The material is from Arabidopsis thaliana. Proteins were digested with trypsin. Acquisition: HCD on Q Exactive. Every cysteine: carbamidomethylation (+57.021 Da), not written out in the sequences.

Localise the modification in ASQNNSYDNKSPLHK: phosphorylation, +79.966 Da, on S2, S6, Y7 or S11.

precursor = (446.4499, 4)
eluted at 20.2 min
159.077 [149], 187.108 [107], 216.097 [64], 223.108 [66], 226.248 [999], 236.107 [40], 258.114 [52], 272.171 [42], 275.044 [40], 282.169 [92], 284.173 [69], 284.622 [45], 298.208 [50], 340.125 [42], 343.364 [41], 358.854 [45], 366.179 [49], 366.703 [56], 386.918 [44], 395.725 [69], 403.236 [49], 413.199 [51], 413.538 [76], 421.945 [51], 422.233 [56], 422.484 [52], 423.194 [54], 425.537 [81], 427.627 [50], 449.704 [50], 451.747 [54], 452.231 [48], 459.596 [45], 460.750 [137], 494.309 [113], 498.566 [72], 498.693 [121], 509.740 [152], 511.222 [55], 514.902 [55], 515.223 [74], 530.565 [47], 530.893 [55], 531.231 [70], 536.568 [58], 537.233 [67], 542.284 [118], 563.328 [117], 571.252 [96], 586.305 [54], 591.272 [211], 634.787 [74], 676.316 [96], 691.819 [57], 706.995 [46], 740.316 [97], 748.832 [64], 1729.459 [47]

Assigned site S11: ASQNNSYDNKS[Phospho]PLHK. The ions y(7)(2+) at 452.231 and y(8)(2+) at 509.740 fit S11 and not Y7. Modification at S11 explains y(7)(2+) at 452.231, y(8)(2+) at 509.740 and y(9)(2+) at 591.272; modification at S6 does not. The site that agrees with b(2) at 159.077, y(8)(2+) at 509.740 and y(9)(2+) at 591.272 is S11 and not S2.

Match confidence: near certain
Peak labels: b(2) = 159.077, y(5)-H3PO4(2+) = 282.169, y(2) = 284.173, y(7)-H3PO4(2+) = 403.236, y(7)(2+) = 452.231, y(8)-H3PO4(2+) = 460.750, y(4) = 494.309, y(8)(2+) = 509.740, b(5) = 515.223, y(9)-H3PO4(2+) = 542.284, y(5)-H3PO4 = 563.328, y(14)(3+) = 571.252, y(9)(2+) = 591.272, y(10)(2+) = 634.787, y(12)-NH3(2+) = 740.316, y(12)(2+) = 748.832